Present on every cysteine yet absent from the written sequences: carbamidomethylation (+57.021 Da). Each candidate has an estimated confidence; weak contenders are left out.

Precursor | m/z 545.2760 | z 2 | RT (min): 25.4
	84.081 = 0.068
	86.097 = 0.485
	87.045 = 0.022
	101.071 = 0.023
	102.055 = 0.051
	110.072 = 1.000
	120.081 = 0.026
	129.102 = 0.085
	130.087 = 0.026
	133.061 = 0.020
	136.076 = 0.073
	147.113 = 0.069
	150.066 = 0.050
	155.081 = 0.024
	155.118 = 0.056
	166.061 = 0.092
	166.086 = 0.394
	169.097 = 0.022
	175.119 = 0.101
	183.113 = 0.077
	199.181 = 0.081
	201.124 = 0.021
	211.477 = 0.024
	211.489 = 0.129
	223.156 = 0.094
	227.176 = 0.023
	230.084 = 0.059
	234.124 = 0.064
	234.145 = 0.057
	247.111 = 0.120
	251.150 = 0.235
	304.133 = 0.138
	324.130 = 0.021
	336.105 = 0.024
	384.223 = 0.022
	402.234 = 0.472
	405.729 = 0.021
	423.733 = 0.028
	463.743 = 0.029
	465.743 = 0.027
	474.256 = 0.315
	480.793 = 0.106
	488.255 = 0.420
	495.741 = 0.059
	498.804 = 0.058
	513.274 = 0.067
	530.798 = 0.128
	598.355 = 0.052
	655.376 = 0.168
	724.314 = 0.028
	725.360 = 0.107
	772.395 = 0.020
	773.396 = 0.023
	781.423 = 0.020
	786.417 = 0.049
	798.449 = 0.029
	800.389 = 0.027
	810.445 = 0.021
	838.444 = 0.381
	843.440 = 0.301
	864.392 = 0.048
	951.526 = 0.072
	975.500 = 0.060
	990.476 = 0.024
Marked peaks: 147.113 (y1), 234.145 (y2), 402.234 (y4), 598.355 (y6), 655.376 (y7), 786.417 (y8), 843.440 (y9), 990.476 (y10), 495.741 (y10++), 247.111 (b2), 304.133 (b3), 129.102 (y1-H2O), 130.087 (y1-NH3), 384.223 (y4-H2O), 463.743 (y10-CH4SO++), 183.113 (b2-CH4SO), 513.274 (parent-CH4SO++), 336.105 (internal M[Oxidation]GM), 84.081 (Imm-K-NH3)
Candidates:
* VM[Oxidation]GMGPVPASK | near certain, 99%
Theoretical neutral mass: 1088.5358 Da | Error: +1.5 ppm | Intensity explained: 27% | Cleavages seen: 8 of 10 | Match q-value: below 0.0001 | Protein match: Acetyl-CoA acetyltransferase (phaA, P14611) | Protein positions: 288-298 | Protein's organism: Cupriavidus necator | Neutral mass: 1088.537 Da | Residues whose order the peaks leave open: P6-V7, P8-A9

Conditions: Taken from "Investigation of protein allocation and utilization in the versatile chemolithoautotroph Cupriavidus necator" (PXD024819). This sample is of Cupriavidus necator H16 origin. Sample conditions: strain: H16 (DSM 428); genome: GCA_000009285.2; material: whole cells; setting: chemostat steady state; medium: minimal medium, ammonium limitation (fructose carbon source); dilution rate: 0.20 per hour. Digested with trypsin. MS instrument: Q Exactive HF | fragmentation: HCD.